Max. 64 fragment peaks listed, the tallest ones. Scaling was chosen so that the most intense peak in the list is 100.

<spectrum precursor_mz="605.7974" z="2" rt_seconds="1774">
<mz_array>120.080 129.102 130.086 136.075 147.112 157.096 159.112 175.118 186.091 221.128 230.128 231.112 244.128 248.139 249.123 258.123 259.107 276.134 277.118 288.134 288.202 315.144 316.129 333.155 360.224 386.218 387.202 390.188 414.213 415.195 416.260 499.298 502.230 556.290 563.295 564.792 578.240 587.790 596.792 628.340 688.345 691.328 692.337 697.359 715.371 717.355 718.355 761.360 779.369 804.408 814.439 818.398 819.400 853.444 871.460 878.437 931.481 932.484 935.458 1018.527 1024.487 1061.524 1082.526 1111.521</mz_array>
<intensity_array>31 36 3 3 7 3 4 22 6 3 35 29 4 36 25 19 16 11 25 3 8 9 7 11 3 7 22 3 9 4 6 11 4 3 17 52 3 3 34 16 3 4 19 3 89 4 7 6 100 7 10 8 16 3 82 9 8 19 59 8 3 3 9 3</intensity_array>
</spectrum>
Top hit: QFGVSEM(+15.99)QIR, probability 99%
Elemental formula: C51H83N15O17S; Calculated monoisotopic mass: 1209.5812 Da; Intensity explained: 68%; Cleavages seen: 9 of 9; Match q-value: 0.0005; From protein: NUMOD4 domain protein (Fjoh_4675, A5FAU1); Position in protein: 172-181; Measured neutral mass: 1209.580 Da
Fragment annotation: 779.369 is y6; 715.371 is y6-CH4SO; 871.460 is y8-CH4SO; 935.458 is y8; 248.139 is a2; 129.102 is internal-GV-CO; 596.792 is precursor-H2O 2+; 120.080 is F immonium; 175.118 is y1; 258.123 is b2-H2O; 692.337 is y5; 563.295 is y4; 259.107 is b2-NH3; 628.340 is y5-CH4SO; 499.298 is y4-CH4SO; 276.134 is b2; 333.155 is b3; 814.439 is y7-CH4SO; 315.144 is b3-H2O; 878.437 is y7; 1082.526 is y9; 414.213 is b4-H2O; 1018.527 is y9-CH4SO; 288.202 is y2; 316.129 is b3-NH3; 416.260 is y3; 761.360 is y6-H2O; 502.230 is b5-NH3; 415.195 is b4-NH3; 390.188 is y6 2+; 157.096 is internal-GV
Likely co-fragmented peptide: VSGYIINDDSK, 2+, precursor 605.80. Ions: 147.112 is y1; 244.128 is b3; 578.240 is y5; 691.328 is y6; 804.408 is y7; 1024.487 is y9; 1111.521 is y10

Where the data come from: The sample under study is from Flavobacterium johnsoniae UW101. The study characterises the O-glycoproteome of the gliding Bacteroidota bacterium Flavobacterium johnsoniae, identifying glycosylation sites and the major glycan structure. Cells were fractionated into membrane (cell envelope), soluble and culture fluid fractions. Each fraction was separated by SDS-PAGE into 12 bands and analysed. Sample details: strain: UW101; extract: SDS-PAGE gel bands, trypsin digest. The peptides result from digestion with trypsin. Note that the instrument was Orbitrap Fusion Lumos.